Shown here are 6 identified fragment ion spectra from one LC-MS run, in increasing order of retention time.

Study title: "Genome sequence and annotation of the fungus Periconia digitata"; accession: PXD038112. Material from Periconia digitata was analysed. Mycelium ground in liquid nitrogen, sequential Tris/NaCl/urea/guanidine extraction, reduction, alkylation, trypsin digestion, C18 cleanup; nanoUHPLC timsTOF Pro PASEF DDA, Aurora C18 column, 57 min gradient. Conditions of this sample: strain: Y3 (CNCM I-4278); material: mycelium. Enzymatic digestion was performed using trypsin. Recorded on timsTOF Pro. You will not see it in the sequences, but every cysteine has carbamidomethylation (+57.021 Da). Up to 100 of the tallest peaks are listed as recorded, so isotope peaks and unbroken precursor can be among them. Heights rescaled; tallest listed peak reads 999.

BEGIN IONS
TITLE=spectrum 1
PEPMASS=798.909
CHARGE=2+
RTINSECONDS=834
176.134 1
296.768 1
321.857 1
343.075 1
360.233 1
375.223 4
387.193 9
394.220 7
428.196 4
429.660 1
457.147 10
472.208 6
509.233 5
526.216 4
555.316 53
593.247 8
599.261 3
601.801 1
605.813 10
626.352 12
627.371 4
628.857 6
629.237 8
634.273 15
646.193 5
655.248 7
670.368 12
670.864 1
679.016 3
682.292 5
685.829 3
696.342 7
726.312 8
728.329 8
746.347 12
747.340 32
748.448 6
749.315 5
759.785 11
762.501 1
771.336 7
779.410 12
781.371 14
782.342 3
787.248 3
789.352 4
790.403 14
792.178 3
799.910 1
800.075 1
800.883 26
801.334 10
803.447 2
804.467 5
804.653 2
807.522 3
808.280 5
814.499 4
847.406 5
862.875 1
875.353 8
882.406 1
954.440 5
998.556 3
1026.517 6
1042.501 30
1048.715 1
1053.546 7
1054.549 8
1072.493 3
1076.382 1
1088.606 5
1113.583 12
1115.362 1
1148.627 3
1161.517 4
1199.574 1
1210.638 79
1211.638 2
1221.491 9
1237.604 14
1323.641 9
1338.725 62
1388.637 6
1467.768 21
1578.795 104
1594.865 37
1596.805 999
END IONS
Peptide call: EEKPDTVTAAPPSVR - probable, 90%
Modifications: none
Backbone bonds with an ion: 8 of 14
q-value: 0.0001
Precursor neutral mass: 1595.803 Da
Annotation:
y5	555.316
b5	599.261
y12 2+	605.813
y6	626.352
b6-H2O	682.292
b7-H2O	781.371
b7-NH3	782.342
prec-NH3 2+	790.403
b8-H2O	882.406
b9-NH3	954.440
y10	998.556
b10	1042.501
y11	1113.583
y12	1210.638
y12 isotope	1211.638
b13	1323.641
y13	1338.725
y14	1467.768
prec	1596.805

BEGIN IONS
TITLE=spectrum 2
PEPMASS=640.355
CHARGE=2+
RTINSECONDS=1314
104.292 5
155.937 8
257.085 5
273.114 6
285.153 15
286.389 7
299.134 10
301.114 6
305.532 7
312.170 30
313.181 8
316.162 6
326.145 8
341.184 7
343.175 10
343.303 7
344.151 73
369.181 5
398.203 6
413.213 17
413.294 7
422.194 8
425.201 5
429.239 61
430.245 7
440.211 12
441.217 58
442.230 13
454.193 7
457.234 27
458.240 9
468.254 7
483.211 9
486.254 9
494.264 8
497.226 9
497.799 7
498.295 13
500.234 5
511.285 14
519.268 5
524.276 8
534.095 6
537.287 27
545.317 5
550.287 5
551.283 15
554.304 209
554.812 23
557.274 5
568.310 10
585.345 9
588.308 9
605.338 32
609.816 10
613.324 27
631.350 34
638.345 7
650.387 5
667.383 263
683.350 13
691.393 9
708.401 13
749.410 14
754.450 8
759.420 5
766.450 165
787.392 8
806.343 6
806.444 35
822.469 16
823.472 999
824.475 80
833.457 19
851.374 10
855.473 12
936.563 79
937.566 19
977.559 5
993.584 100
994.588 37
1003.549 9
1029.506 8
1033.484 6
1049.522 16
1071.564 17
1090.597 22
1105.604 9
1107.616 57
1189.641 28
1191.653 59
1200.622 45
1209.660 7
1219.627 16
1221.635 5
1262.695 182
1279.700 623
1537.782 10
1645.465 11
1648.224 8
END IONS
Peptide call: ATNGIGVILEHR - confident, 99%
Modifications: none
Backbone bonds with an ion: 10 of 11
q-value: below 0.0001
Precursor neutral mass: 1278.695 Da
Annotation:
NGI internal	285.153
y2	312.170
b4-H2O	326.145
b4	344.151
a5	429.239
a5 isotope	430.245
b5-NH3	440.211
y3	441.217
b5	457.234
b5 isotope	458.240
b6-NH3	497.226
y4	554.304
b7	613.324
prec-H2O 2+	631.350
y5	667.383
b8-H2O	708.401
y6	766.450
y7-NH3	806.444
b9-NH3	822.469
y7	823.472
y7 isotope	824.475
y8	936.563
y8 isotope	937.566
y9	993.584
y9 isotope	994.588
y10-NH3	1090.597
b11	1105.604
y10	1107.616
y11-NH3	1191.653
prec	1279.700

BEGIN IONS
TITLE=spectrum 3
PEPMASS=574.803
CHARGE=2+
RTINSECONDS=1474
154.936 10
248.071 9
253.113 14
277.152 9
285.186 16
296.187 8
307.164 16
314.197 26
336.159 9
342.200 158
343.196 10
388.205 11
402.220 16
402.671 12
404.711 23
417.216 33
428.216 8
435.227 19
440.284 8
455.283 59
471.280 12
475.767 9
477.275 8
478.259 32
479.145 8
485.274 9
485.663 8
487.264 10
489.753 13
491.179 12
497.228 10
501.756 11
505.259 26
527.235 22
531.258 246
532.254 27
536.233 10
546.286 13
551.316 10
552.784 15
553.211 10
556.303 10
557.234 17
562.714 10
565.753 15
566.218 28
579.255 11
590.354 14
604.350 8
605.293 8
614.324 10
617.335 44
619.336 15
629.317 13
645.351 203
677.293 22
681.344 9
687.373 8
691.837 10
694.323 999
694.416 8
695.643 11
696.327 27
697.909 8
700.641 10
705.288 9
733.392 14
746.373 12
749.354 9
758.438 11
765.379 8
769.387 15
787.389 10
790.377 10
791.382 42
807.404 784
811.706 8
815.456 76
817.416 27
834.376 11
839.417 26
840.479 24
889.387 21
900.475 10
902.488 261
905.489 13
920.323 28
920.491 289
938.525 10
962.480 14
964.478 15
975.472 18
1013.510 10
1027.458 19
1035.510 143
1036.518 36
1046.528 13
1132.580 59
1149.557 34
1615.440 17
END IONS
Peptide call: LDILYNNAGR - confident, 99%
Modifications: none
Backbone bonds with an ion: 6 of 9
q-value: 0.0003
Precursor neutral mass: 1147.591 Da
Annotation:
LY internal	277.152
b3	342.200
y4	417.216
b4	455.283
DILY internal	505.259
y5	531.258
y6-NH3	677.293
y6	694.323
y7-NH3	790.377
y7	807.404
y8	920.491
y9	1035.510
y9 isotope	1036.518

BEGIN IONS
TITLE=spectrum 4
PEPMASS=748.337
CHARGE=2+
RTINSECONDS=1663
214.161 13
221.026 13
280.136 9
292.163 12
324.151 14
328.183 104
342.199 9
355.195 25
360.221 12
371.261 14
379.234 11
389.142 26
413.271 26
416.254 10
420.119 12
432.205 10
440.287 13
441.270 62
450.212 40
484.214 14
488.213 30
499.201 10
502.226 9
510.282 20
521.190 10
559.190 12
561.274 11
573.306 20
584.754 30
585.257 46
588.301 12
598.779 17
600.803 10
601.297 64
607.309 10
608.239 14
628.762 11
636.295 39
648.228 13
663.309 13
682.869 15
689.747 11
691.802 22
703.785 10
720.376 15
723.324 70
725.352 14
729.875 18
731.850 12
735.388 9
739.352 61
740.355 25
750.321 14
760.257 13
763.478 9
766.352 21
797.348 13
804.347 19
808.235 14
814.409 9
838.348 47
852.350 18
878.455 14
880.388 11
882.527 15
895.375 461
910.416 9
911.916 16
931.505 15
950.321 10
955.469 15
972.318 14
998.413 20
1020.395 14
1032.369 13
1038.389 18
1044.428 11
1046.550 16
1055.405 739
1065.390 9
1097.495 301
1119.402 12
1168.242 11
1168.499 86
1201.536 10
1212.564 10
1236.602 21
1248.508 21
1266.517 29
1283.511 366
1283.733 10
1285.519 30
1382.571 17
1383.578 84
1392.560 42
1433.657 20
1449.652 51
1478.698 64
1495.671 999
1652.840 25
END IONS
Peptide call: LVDICGDSWSDTK - confident, 99%
Modifications: only the fixed ones
Backbone bonds with an ion: 10 of 12
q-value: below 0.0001
Precursor neutral mass: 1494.659 Da
Annotation:
b3	328.183
DSW internal	389.142
a4	413.271
y4-H2O	432.205
b4	441.270
y4	450.212
VDIC internal	488.213
a5	573.306
y10 2+	584.754
b5	601.297
y5	636.295
y12 2+	691.802
y6	723.324
y7	838.348
y8	895.375
y9-NH3	1038.389
y9	1055.405
y10	1168.499
b11	1248.508
y11	1283.511
y12	1382.571
prec	1495.671

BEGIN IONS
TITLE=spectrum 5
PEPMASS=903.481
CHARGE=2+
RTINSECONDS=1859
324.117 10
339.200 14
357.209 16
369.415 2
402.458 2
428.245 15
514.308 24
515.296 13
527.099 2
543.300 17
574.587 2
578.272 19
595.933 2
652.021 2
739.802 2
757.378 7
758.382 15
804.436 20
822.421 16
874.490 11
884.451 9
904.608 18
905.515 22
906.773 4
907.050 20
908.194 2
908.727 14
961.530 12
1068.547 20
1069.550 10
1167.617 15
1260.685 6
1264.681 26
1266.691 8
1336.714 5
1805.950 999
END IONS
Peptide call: DKLNAPVYTLLSSQEK - probable, 90%
Modifications: none
Backbone bonds with an ion: 6 of 15
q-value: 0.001
Precursor neutral mass: 1804.947 Da
Annotation:
b3-H2O	339.200
b3	357.209
y5	578.272
y7	804.436
b8-NH3	884.451
y9	1068.547
y9 isotope	1069.550
y10	1167.617
y11	1264.681
prec	1805.950

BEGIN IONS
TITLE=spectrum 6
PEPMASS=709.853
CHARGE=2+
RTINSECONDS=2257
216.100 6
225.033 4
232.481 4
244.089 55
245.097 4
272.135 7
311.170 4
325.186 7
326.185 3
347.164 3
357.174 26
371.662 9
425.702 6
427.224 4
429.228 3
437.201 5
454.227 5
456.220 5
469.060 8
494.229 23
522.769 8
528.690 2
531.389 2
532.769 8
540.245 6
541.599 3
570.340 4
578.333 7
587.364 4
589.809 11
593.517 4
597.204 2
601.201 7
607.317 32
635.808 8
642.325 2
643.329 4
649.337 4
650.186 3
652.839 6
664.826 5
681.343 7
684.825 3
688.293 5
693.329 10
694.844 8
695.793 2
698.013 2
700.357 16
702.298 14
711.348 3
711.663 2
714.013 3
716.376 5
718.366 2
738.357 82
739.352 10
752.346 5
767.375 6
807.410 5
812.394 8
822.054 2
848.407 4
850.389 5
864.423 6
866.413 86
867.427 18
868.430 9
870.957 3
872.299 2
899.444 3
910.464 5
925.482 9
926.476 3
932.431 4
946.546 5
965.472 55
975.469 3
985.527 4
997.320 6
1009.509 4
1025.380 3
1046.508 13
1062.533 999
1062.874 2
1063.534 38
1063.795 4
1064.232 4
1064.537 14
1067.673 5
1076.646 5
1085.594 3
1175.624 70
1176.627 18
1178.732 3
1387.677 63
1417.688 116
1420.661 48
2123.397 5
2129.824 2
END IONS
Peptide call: DQIPVQMLFGDR - confident, 99%
Modifications: none
Backbone bonds with an ion: 8 of 11
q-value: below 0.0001
Precursor neutral mass: 1417.691 Da
Annotation:
a2	216.100
b2	244.089
y2-H2O	272.135
PVQ internal	325.186
y3	347.164
b3	357.174
b4-NH3	437.201
b4	454.227
y4	494.229
y9-H2O 2+	522.769
y5	607.317
y11-H2O 2+	643.329
b6	681.343
PVQMLF internal	716.376
y6	738.357
b7	812.394
y7-H2O	848.407
y7	866.413
b8	925.482
y8	965.472
y9	1062.533
y9 isotope	1063.534
y9 2nd isotope	1064.537
y10	1175.624
y10 isotope	1176.627